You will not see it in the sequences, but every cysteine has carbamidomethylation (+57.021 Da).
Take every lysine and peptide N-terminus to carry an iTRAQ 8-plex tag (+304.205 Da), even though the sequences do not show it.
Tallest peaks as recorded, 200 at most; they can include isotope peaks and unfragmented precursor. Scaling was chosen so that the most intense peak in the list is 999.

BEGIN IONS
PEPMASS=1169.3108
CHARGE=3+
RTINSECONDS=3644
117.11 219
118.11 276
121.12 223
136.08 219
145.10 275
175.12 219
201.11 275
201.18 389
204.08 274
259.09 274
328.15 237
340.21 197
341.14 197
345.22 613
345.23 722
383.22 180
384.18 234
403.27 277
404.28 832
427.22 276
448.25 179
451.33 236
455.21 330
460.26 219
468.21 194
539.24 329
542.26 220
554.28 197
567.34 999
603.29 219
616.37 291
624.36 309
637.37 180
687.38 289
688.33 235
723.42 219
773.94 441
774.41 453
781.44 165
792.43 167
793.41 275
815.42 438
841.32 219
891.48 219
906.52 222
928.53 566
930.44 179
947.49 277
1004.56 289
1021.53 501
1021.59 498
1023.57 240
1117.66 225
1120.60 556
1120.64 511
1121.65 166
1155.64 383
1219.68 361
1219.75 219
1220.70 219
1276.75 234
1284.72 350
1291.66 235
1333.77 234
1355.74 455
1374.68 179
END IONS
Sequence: VYPELDVVGGNVVTIYQAENLIQAGVDGLR
Confidence: 90%
Not ruled out: nothing close
Mods: only the fixed ones
Theoretical neutral mass: 3504.8771 Da
Precursor mass error: +9.5 ppm
Share of listed intensity explained: 42%
Backbone bonds with an ion: 13 of 29
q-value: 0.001
Species: Arachis hypogaea
Precursor neutral mass: 3504.911 Da
Assignments: 117.11 -> reporter ion; 118.11 -> reporter ion; 121.12 -> reporter ion; 136.08 -> immonium Y; 175.12 -> y1; 345.22 -> y3; 404.28 -> b1; 455.21 -> int(PELD); 460.26 -> y4; 554.28 -> int(PELDV); 567.34 -> b2; 687.38 -> y7; 815.42 -> y8; 906.52 -> b5; 928.53 -> y9; 1021.53 -> y19-NH3²⁺; 1023.57 -> y10-H2O; 1120.60 -> b7; 1155.64 -> y11; 1219.68 -> b8; 1291.66 -> y25-H2O²⁺; 1355.74 -> y13

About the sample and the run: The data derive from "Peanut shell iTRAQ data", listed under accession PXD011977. Species: Arachis hypogaea. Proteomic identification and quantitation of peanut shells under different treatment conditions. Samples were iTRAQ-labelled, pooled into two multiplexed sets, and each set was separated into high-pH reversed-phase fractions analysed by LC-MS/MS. The sample: run type: fraction series; material: shell; extract: high-pH reversed-phase peptide fraction; itraq channels: mixed treatment conditions. The protease used was trypsin. Instrument = TripleTOF 5600.